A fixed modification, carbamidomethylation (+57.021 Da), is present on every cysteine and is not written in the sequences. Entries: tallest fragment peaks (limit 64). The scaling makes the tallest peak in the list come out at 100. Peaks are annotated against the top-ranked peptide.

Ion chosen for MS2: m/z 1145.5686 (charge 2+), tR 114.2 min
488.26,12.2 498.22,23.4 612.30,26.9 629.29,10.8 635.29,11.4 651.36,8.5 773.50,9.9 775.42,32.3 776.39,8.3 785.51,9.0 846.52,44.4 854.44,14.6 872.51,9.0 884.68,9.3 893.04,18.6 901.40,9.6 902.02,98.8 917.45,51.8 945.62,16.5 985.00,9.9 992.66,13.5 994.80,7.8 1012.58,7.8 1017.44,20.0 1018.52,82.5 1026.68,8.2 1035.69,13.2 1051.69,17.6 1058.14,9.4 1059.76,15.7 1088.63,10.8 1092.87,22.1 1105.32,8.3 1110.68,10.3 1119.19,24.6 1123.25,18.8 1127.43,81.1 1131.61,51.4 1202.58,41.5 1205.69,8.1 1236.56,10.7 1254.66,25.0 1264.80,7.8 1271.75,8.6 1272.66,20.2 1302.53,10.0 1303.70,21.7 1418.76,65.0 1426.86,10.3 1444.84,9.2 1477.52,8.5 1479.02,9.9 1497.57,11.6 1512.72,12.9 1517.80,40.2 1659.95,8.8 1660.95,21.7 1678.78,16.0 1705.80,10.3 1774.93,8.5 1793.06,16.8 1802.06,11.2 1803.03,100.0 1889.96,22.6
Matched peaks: 1803.03 y17; 902.02 y17^2; 1018.52 y9; 1418.76 y13; 917.45 y8; 1131.61 y10; 846.52 y7; 1202.58 y11; 1517.80 y14; 775.42 y6; 612.30 y5; 1254.66 b13-H2O; 498.22 y4; 1889.96 y18 or b19; 1303.70 y12; 1660.95 b17-H2O; 1272.66 b13; 1793.06 b18; 945.62 y18^2; 1678.78 b17; 854.44 b9-H2O; 488.26 b5; 1088.63 b11; 1705.80 y16; 1426.86 b15-H2O; 773.50 b8; 1444.84 b15; 872.51 b9; 1774.93 b18-H2O; 776.39 y6 13C
Leading candidate: VTSISPGMVDTAITAAYNPTDR[Label:13C(6)15N(4)] [near certain, 99%]
Monoisotopic mass: 2289.1186 Da
Mass error: +1.8 ppm
Share of listed intensity explained: 66%
Bond coverage: 14 of 21
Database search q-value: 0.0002
Protein match: NAD-dependent epimerase/dehydratase (NWMN_2375, A0A0H3KAF8)
Protein's organism: Staphylococcus aureus
Neutral mass: 2289.123 Da

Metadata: Sample species: Staphylococcus aureus subsp. aureus str. Newman. Peptides were produced with trypsin as the protease. Fragmentation mode: CID. Fragment m/z values are accurate only to about 0.5.